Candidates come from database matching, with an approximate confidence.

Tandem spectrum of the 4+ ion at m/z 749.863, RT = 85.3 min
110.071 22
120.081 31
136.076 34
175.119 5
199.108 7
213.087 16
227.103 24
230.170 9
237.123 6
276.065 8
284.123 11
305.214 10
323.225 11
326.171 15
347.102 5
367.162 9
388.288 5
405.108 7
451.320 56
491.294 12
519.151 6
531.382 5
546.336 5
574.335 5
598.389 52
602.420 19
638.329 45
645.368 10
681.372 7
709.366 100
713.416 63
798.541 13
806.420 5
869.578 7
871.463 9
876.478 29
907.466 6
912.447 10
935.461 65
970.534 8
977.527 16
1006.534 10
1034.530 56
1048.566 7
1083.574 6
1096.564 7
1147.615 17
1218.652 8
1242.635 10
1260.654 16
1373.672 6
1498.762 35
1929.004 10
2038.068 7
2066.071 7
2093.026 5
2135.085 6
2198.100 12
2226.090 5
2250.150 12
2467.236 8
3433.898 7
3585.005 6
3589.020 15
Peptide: [+304.2071]-WM[+15.9949]APEVIAC[+57.0215]DENPDATYDFK[+304.2071]
Confidence: 98%
Also possible: none
Formula: C121[13C]14H200N26[15N]4O42S2
Theoretical neutral mass: 2995.4229 Da
Bond coverage: 15 of 19
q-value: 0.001
Source protein: non-specific serine/threonine protein kinase (Tnik, A0A0G2K490)
Position in protein: 194-213
Species: Rattus norvegicus
Neutral mass: 2995.423 Da
Fragment matches:
120.081 imm. F
136.076 imm. Y
199.108 PE-CO internal
213.087 PD internal
227.103 PE internal
276.065 C[+57.0215]D internal
284.123 PDA internal
305.214 whole tag
326.171 PEV internal
347.102 AC[+57.0215]D internal
405.108 C[+57.0215]DE internal
451.320 y1
491.294 b1
519.151 C[+57.0215]DEN internal
574.335 b2-CH4SO
598.389 y2
638.329 b2
645.368 b3-CH4SO
681.372 a3
709.366 b3
713.416 y3
806.420 b4
871.463 b5-CH4SO
876.478 y4
907.466 a5
935.461 b5
970.534 b6-CH4SO
977.527 y5
1006.534 a6
1034.530 b6
1048.566 y6
1147.615 b7
1218.652 b8
1242.635 y8-H2O
1260.654 y8

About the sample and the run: Sample organism: Rattus norvegicus. Sample conditions: material: hippocampus; time: young adult (8 weeks old at start); tmt mix: ethanol gavage and water gavage rats; fraction: 19. Enzyme used for proteolysis: trypsin. The instrument used was Q Exactive HF.